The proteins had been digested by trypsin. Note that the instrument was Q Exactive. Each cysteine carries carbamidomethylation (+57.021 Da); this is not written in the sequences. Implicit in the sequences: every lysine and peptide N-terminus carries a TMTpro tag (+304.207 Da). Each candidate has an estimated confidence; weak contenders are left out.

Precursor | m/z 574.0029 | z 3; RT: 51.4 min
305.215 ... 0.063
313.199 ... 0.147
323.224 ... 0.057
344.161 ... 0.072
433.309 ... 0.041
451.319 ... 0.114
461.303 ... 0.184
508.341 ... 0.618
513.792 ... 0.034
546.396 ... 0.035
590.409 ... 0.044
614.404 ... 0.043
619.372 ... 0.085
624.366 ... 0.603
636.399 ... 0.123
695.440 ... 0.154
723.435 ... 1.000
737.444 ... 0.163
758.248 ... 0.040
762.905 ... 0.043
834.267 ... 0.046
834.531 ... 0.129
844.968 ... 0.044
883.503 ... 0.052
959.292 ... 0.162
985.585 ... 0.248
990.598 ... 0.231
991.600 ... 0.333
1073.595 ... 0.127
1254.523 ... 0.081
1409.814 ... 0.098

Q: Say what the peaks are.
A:
- y1 +K, 451.319
- y2 +G, 508.341
- y3 +Q, 636.399
- y4 +T, 737.444
- b2 +GV, 461.303
- b3 +Y, 624.366
- b4 +V, 723.435
- y3-NH3, 619.372
- a2, 433.309
- a4, 695.440
- intact tag, 305.215

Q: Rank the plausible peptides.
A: GVYVPYTQGK
Confidence in the match: 0.99

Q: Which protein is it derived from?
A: Beta-secretase 1 (BACE1, P56817), residues 127 to 136.

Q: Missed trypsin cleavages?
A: No site was missed.

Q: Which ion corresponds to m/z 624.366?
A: At m/z 624.366: b3, corresponding to the first 3 residues (GVY), charge 1+.